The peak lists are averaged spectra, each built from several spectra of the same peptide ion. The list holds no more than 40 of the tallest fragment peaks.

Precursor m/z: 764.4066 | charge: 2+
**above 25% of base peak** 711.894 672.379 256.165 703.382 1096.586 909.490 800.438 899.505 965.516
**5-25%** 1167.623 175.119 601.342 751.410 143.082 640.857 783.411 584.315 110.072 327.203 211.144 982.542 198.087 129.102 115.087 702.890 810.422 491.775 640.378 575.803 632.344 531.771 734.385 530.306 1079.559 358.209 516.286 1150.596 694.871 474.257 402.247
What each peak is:
115.087,a2
143.082,b2
175.119,y1
256.165,b3
327.203,b4
402.247,y3
530.306,y4
584.315,y5-NH3
601.342,y5
672.379,y6
783.411,y7-NH3
800.438,y7
899.505,y8
Ranking: {"AALANM[Carbamidomethyl]VQAAQNLR": 0.99}
Formula: C63H110N22O20S
Calculated monoisotopic mass: 1526.7987 Da
Bond coverage: 10 of 13
Taxon: Escherichia coli

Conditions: Species of origin: Escherichia coli. Precursors were fragmented using HCD.